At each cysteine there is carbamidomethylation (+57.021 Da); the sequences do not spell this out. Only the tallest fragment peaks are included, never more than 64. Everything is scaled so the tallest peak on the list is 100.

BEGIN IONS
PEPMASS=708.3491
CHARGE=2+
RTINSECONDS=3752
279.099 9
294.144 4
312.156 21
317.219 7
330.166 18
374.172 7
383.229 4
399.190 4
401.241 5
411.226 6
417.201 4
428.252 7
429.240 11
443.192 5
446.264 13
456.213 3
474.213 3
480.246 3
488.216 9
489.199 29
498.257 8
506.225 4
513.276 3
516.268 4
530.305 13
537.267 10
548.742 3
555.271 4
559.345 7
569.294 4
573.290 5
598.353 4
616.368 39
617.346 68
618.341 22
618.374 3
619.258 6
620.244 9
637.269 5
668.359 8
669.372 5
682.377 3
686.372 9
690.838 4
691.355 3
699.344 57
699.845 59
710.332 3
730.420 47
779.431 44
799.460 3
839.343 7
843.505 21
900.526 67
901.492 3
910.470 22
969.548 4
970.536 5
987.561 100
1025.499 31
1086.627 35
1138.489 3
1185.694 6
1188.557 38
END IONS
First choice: QVYDMYGLEGLK
Probability correct: 0.99
PTMs: none
Chemical formula: C64H98N14O20S
Calculated monoisotopic mass: 1414.6803 Da
Precursor error: +2.4 ppm
Order not fixed by the main ion series: Q1-V2, G10-K12
Annotation: 699.845: p-H2O^2+ isotope, 699.344: p-H2O^2+, 779.431: y7, 616.368: y6, 1188.557: y10, 1025.499: y9, 489.199: b4-NH3, 910.470: y8, 446.264: y4, 429.240: y4-NH3, 488.216: b4-H2O, 279.099: internal YD, 620.244: b5-NH3, 559.345: y5, 317.219: y3, 839.343: b7-H2O, 374.172: b3-NH3, 428.252: y4-H2O, 619.258: b5-H2O, 637.269: b5, 506.225: b4, 598.353: y6-H2O, 1138.489: b10-H2O

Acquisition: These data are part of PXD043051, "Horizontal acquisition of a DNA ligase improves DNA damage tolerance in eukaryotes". Organism of origin: Adineta vaga. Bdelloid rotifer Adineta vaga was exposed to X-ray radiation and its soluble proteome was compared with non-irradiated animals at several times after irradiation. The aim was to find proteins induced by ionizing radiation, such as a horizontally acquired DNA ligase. Proteolysis: trypsin. For these measurements the instrument was timsTOF Pro.